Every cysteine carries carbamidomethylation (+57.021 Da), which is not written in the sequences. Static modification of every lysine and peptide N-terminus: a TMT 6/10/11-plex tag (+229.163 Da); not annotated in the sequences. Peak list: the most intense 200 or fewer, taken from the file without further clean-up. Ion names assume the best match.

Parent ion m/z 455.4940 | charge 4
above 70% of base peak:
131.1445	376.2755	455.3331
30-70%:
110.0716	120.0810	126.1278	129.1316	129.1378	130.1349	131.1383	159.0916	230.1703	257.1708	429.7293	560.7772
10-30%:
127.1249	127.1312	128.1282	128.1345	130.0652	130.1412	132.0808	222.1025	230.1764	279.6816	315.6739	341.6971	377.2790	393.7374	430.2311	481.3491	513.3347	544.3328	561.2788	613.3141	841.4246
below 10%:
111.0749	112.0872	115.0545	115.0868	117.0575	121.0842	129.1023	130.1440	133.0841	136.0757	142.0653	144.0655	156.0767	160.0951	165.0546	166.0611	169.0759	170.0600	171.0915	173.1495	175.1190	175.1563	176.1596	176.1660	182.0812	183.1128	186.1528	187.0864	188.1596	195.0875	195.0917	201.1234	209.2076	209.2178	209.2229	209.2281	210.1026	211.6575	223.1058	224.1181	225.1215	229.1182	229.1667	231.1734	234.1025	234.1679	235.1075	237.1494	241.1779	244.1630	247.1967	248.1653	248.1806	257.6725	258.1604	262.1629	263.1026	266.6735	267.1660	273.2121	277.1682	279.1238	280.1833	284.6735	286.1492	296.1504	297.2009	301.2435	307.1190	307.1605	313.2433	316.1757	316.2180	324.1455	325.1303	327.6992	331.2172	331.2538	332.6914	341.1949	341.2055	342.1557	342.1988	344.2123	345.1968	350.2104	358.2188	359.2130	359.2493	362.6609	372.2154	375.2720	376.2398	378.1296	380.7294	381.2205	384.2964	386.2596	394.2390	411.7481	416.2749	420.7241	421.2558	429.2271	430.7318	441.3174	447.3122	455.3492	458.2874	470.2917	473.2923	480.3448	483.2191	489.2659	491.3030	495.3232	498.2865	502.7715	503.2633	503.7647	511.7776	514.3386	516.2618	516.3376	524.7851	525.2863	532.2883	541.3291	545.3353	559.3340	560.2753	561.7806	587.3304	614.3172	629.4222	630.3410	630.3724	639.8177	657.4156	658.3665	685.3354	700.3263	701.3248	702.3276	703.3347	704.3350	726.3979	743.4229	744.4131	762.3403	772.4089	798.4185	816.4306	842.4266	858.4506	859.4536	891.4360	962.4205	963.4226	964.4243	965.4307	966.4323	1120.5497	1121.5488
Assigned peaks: immonium H at 110.0716, immonium H isotope at 111.0749, immonium R-NH3 at 112.0872, immonium F at 120.0810, immonium F isotope at 121.0842, tag reporter at 126.1278, tag reporter at 127.1249, tag reporter at 127.1312, tag reporter at 128.1282, tag reporter at 128.1345, tag reporter at 129.1316, tag reporter at 129.1378, tag reporter at 130.1349, tag reporter at 130.1412, tag reporter at 130.1440, tag reporter at 131.1383, tag reporter at 131.1445, immonium W at 159.0916, immonium W isotope at 160.0951, int(DL-CO) at 201.1234, int(DL) at 229.1182, whole tag at 230.1703, whole tag isotope at 231.1734, int(DF-CO) at 235.1075, y2 2+ at 257.1708, y2 2+ isotope at 257.6725, b2 2+ at 258.1604, int(DF) at 263.1026, int(WH-CO) at 296.1504, b3-NH3 2+ at 307.1605, b3 2+ at 315.6739, b3 2+ isotope at 316.1757, int(WH) at 324.1455, a1 at 331.2172, y3-NH3 2+ at 341.6971, y3-NH3 2+ isotope at 342.1988, y3 2+ at 350.2104, b1 at 359.2130, y1-NH3 at 359.2493, b4 2+ at 372.2154, y1 at 376.2755, y1 isotope at 377.2790, int(DFD) at 378.1296, b5-H2O 2+ at 420.7241, b5 2+ at 429.7293, b5 2+ isotope at 430.2311, b5 2+ 2nd isotope at 430.7318, y2-H2O at 495.3232, b2-NH3 at 498.2865, b6 2+ at 503.2633, b6 2+ isotope at 503.7647, y2 at 513.3347, y2 isotope at 514.3386, b7 2+ at 560.7772, b7 2+ isotope at 561.2788, b7 2+ 2nd isotope at 561.7806, b3-NH3 at 613.3141, b3-NH3 isotope at 614.3172, b3 at 630.3410, b4-NH3 at 726.3979, b4 at 743.4229, b5-NH3 at 841.4246, b5-NH3 isotope at 842.4266, b5 at 858.4506, b5 isotope at 859.4536, b7 at 1120.5497, b7 isotope at 1121.5488
Possible identities:
1. ERDLDFDWHK | 99%
Modifications: only the fixed ones
Elemental formula: C77[13C]8H125N19[15N]2O23
Theoretical neutral mass: 1817.9466 Da
Mass error: +0.1 ppm
Bond coverage: 9 of 9
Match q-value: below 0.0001
Species: Homo sapiens
Neutral mass: 1817.947 Da

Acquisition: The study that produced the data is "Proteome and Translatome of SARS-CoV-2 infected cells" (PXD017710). Biological source: Homo sapiens. Proteolytic enzyme: trypsin. The instrument was Q Exactive HF, and the fragmentation method was HCD.